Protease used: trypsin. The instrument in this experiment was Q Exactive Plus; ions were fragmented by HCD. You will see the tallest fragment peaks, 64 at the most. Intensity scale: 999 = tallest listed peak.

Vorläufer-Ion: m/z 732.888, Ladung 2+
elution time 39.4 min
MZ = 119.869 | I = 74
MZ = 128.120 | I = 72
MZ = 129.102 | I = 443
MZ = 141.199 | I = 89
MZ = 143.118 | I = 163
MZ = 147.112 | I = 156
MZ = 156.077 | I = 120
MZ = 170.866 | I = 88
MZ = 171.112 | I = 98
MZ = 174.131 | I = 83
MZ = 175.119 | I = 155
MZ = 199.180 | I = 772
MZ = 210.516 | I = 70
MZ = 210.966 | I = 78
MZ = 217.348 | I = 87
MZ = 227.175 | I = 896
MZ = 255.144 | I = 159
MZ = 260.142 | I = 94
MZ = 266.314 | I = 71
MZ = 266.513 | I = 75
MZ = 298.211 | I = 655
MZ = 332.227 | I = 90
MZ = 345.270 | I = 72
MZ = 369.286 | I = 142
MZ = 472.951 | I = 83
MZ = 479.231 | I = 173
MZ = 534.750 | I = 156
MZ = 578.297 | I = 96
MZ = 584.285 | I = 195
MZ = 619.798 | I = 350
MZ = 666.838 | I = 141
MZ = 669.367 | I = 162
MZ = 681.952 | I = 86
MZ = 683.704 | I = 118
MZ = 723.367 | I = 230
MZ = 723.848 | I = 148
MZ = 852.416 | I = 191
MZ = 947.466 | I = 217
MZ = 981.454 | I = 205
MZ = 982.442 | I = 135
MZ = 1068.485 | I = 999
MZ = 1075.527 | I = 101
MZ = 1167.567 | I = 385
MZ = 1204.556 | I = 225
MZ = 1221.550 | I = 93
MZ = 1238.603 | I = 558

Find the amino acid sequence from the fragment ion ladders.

Precursor m/z 732.888, charge 2+, neutral mass 1463.761 Da.

y series, C-terminal residue first, counted from water plus a proton (19.018):
y1 147.112: +128.094 = K
y3 332.227: +185.115 = possibly G + K
y ion 723.367: +391.140 = a stretch that the mass alone does not identify
y ion 852.416: +129.049 = E
y ion 981.454: +129.038 = E
y ion 1068.485: +87.031 = S
y ion 1167.567: +99.082 = V
y ion 1238.603: +71.036 = A
Remainder from the last y ion to MH+: 226.17 = possibly L/I + L/I

Start at 1.007 (a proton) and follow the b series from the N-terminus:
b2 227.175: +226.168 = possibly L/I + L/I
b3 298.211: +71.036 = A

Combined: [226.168 Da]AVSEE[391.140 Da][185.115 Da]K. These steps give only the mass of each gap.

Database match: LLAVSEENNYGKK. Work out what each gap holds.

- LL: calculated 226.168, observed 226.168
- NNY: calculated 391.149, observed 391.140
- GK: calculated 185.116, observed 185.115
Total: 1463.762 Da calculated, 1463.761 Da from the precursor.

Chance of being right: 99%
Interpreted peaks:
y1-H2O	129.10
internal-AV-CO	143.12
y1	147.11
internal-AV	171.11
a2	199.18
b2	227.18
b3	298.21
y3	332.23
y9++	534.75
y10++	584.29
y11++	619.80
y6	723.37
y7	852.42
y8	981.45
y9	1068.49
y10	1167.57
y11	1238.60